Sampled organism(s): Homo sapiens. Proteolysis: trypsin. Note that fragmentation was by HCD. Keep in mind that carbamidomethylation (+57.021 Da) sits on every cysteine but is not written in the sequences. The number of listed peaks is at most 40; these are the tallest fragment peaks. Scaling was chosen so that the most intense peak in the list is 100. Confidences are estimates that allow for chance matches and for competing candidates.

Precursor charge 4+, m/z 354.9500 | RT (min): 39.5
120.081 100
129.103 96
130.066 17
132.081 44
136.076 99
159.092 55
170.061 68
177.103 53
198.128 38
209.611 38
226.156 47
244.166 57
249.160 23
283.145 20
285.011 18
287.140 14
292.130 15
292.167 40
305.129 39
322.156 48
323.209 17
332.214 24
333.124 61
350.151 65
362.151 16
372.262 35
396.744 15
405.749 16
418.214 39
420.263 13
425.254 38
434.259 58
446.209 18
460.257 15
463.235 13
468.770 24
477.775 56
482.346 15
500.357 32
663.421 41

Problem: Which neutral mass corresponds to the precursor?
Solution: Evaluating 4 × (m/z − 1.00728) gives 1415.771 Da.

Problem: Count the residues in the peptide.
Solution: It contains 11 residues.

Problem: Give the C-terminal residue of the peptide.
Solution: The residue is lysine (K).

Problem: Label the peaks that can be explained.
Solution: y2+ 244.166 | y3+ 372.262 | y4+ 500.357 | y5+ 663.421 | y5++ 332.214 | y6++ 405.749 | y7++ 434.259 | y8++ 477.775 | b2+ 350.151 | b3+ 463.235 | y1-H2O+ 129.103 | y2-H2O+ 226.156 | y4-H2O+ 482.346 | y8-H2O++ 468.770 | a2+ 322.156 | internal-SGF 292.130 | internal-YK 292.167 | internal-YKK 420.263 | immonium F 120.081 | immonium Y 136.076 | immonium W 159.092

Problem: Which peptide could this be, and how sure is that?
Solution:
1) WYLSGFYKKPK, 0.99

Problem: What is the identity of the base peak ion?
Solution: The ion observed at m/z 120.081 is immonium F. It represents the immonium ion of phenylalanine.

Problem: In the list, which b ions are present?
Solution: b2 and b3.

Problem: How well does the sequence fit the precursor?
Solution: Using the theoretical m/z of 354.9473, one obtains an error of +7.6 ppm.

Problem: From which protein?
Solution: Oxysterol-binding protein-related protein 5 (OSBPL5, Q9H0X9), residues 432 to 442; it is shared, with other genes numbering 1.